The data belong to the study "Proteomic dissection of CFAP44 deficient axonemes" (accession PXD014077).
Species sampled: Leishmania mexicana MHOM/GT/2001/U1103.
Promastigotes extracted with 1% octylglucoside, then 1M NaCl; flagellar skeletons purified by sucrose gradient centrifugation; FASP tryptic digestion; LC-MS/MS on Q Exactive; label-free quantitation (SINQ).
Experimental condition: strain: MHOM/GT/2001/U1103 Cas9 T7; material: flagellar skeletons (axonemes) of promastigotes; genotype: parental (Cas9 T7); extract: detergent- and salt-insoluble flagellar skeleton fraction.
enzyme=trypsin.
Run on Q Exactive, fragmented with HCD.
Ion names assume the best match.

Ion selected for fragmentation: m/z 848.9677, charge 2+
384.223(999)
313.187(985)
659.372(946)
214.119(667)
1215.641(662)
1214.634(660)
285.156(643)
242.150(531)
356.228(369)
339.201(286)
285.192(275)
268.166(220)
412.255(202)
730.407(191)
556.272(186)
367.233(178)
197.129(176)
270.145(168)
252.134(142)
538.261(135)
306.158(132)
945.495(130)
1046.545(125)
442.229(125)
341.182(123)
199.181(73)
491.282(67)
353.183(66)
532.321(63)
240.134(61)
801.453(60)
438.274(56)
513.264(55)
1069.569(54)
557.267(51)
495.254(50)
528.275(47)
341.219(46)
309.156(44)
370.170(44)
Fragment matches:
ion	m/z
y5	491.28
y7 +PA	659.37
y8 +A	730.41
y9 +A	801.45
y11 +GS	945.50
y12 +T	1046.55
y14 +PA	1214.63
b3 +AAA	214.12
b4 +V	313.19
b5 +A	384.22
a4	285.19
a5	356.23
int(VP)	197.13
int(AAP)	240.13
int(AAV)	242.15
int(PAT-H2O)	252.13
int(AVP)	268.17
int(PAT)	270.15
int(AVPA)	339.20
int(APAT)	341.18
int(AVAV)	341.22
int(VAVP)	367.23
int(PATTA)	442.23
int(PATTAA)	513.26
y14 isotope	1215.64
Sequence: AAAVAVPATGSAAPATTAAK
Conf.: 0.99
Modifications: none
Chemical formula: C73H125N21O25
Explained intensity: 82%
Cleavages seen: 10 of 19
Source protein: Transmembrane protein (LMXM_09_0790, E9AMT0)
Protein positions: 641-660
Species: Leishmania mexicana
Measured neutral mass: 1695.921 Da